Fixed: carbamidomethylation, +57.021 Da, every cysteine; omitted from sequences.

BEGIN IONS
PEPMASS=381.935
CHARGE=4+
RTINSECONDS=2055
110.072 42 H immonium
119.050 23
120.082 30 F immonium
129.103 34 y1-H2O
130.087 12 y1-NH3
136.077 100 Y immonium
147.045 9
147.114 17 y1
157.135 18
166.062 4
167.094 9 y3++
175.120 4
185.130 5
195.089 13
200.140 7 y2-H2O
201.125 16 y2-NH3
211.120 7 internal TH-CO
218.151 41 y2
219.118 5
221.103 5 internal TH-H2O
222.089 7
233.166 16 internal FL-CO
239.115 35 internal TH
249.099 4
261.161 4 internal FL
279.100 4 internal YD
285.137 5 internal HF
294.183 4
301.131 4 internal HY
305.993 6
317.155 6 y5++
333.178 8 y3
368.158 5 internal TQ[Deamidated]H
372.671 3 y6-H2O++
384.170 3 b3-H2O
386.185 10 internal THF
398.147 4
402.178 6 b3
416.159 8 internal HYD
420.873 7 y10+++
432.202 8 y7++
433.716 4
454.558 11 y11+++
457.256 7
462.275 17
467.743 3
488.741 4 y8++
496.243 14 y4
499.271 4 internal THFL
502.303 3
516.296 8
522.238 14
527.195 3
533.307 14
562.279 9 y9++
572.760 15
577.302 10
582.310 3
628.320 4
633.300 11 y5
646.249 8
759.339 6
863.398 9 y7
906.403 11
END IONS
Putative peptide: YTHFLTQ[Deamidated]HYDAK
Confidence: high, 99%
PTMs: deamidation on Q7 | Calculated mass: 1523.7045 Da | Matched intensity: 68% | Bond coverage: 10 of 11 | From protein: Angiogenin (ANG, P03950) | Stretches of unproven order: T6-Q7

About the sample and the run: Sample: Homo sapiens. Digestion enzyme: trypsin. How were the ions fragmented? By HCD.